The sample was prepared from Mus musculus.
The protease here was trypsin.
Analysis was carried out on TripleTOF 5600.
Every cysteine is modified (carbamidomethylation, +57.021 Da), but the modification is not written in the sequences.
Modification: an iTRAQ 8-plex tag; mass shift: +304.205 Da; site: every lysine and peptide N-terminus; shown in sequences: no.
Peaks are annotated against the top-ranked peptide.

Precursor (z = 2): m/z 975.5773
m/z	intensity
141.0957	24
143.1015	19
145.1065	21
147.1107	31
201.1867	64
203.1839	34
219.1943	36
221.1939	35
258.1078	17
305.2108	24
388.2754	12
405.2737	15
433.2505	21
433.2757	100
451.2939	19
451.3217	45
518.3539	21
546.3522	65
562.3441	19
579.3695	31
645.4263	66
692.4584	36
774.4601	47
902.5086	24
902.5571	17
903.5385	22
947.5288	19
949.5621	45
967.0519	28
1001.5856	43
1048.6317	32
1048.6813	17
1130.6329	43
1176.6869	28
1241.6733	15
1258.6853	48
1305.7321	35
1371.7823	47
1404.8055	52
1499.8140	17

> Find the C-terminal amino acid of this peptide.
Lysine, written K.

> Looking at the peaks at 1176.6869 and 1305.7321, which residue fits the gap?
Peak-to-peak difference 129.0452; matches glutamate (E), residue mass 129.0426.

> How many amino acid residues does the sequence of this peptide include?
It contains 11 residues.

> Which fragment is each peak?
258.1078 -> int EQ, 305.2108 -> intact tag, 405.2737 -> a(1), 433.2757 -> b(1), 451.3217 -> y(1), 518.3539 -> a(2), 546.3522 -> b(2), 562.3441 -> y(2)-NH3, 579.3695 -> y(2), 645.4263 -> b(3), 692.4584 -> y(3), 774.4601 -> b(4), 902.5086 -> b(5), 949.5621 -> y(5), 967.0519 -> precursor-NH3^2, 1001.5856 -> b(6), 1048.6317 -> y(6), 1130.6329 -> b(7), 1176.6869 -> y(7), 1241.6733 -> b(8)-NH3, 1258.6853 -> b(8), 1305.7321 -> y(8), 1371.7823 -> b(9), 1404.8055 -> y(9), 1499.8140 -> b(10)

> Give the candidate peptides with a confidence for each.
QLVEQVEQIQK
Match confidence: 99%

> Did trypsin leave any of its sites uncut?
None were missed.

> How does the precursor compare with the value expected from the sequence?
The mass error is -0.3 ppm, as the calculated m/z is 975.5776.